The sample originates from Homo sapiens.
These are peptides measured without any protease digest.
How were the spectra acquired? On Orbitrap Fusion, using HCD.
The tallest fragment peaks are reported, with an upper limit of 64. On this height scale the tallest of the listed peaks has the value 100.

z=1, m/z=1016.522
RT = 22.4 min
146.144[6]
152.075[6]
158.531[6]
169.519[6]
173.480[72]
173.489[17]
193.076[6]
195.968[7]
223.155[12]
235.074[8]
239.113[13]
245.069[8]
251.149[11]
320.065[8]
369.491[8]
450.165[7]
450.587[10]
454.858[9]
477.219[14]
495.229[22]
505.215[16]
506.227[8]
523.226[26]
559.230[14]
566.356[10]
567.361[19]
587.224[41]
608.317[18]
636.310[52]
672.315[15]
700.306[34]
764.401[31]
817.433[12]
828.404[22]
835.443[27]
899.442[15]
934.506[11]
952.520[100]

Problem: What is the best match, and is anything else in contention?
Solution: SM[+15.9949]NTHLKAV
Match confidence: 99%

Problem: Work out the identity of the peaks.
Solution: 235.074 [b(2)]; 450.165 [b(4)]; 523.226 [b(5)-CH4SO]; 559.230 [a(5)]; 567.361 [y(5)]; 587.224 [b(5)]; 636.310 [b(6)-CH4SO]; 672.315 [a(6)]; 700.306 [b(6)]; 764.401 [b(7)-CH4SO]; 828.404 [b(7)]; 835.443 [b(8)-CH4SO]; 899.442 [b(8)]; 952.520 [prec-CH4SO]